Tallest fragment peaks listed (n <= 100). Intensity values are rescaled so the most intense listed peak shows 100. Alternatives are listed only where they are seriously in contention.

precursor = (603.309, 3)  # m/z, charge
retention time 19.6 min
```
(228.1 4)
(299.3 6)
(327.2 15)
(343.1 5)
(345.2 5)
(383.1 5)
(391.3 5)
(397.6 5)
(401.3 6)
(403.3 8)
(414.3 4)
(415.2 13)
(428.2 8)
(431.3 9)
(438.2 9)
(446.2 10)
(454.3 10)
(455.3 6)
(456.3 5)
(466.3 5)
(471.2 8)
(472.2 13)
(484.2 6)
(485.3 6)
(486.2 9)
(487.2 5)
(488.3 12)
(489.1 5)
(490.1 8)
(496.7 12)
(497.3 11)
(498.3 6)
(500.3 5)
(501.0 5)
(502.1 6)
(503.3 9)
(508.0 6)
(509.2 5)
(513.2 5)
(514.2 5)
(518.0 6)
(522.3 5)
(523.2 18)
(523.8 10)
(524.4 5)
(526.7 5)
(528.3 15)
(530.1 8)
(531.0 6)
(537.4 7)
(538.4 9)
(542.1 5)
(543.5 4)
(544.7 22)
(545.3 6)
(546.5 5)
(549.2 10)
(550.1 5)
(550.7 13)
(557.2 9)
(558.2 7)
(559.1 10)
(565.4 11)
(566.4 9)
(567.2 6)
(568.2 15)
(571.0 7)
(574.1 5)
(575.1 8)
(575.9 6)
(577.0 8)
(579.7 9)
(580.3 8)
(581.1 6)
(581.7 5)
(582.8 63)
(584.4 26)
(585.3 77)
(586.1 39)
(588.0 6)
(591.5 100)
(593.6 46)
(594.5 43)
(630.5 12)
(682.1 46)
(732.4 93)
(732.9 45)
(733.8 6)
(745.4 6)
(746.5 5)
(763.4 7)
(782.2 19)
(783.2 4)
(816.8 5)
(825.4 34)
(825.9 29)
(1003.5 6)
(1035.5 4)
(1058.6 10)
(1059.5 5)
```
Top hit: GTSVTCTLNHPSLPPQR, 0.98
PTMs: none
Monoisotopic mass: 1806.9047 Da
Explained intensity: 25%
Bond coverage: 10 of 16
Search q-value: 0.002
Order not fixed by the main ion series: H10-L13, P14-R17
Assignments: 732.4 -> y13^2, 682.1 -> y12^2, 825.4 -> y15^2, 584.4 -> y16^3, 782.2 -> y14^2, 523.2 -> y9^2, 327.2 -> b4-H2O, 630.5 -> y11^2, 497.3 -> y4, 549.2 -> b6, 446.2 -> b5, 579.7 -> y10^2, 428.2 -> b5-H2O, 763.4 -> b8, 466.3 -> y8^2, 345.2 -> b4

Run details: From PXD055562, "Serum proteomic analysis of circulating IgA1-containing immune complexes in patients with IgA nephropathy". The sample material stems from Homo sapiens. Conditions of this sample: material: blood serum; extract: monomeric IgA1 fraction. Digestion: trypsin. Measured on LTQ Orbitrap Velos. MS2 resolution: low (0.5 m/z tolerance).